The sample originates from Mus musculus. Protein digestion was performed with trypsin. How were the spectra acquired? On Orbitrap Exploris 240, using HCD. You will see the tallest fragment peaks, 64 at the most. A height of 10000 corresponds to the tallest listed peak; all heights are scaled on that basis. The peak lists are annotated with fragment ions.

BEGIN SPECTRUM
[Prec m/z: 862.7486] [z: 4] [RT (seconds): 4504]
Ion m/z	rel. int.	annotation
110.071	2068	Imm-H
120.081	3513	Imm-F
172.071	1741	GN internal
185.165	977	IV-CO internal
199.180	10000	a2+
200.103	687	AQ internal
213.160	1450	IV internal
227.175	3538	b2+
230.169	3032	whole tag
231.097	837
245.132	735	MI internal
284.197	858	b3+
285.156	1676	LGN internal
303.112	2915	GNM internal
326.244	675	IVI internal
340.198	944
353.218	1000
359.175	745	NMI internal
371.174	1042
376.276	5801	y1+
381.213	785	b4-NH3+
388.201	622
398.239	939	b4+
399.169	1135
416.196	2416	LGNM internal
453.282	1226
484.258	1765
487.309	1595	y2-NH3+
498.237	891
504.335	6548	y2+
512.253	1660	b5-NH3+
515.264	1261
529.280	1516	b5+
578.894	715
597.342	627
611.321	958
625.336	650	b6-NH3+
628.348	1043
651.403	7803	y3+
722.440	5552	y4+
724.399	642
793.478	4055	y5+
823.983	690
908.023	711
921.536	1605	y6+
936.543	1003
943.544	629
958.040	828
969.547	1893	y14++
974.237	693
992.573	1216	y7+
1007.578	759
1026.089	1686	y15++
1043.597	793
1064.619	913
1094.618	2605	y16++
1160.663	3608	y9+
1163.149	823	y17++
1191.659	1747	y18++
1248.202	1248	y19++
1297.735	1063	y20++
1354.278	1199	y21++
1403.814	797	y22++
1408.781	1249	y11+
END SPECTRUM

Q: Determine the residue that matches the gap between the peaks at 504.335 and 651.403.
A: Difference 147.068, in line with phenylalanine (F) (residue mass 147.068).

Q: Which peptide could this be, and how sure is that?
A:
1. LLGNMIVIVLGHHLGK(tmt)DFTPAAQAAFQK(tmt) | 99%

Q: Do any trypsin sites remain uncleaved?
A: The number of missed sites is 1: after K16.

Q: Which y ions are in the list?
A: y1, y2, y3, y4, y5, y6, y7, y9, y11, y14, y15, y16, y17, y18, y19, y20, y21 and y22.

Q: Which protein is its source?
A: Hemoglobin subunit beta-1 (Hbb-b1, P02088), residues 106 to 133; it is shared, with other genes numbering 3.

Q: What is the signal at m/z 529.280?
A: m/z 529.280 represents b5+, namely the first 5 residues (LLGNM), charge 1+.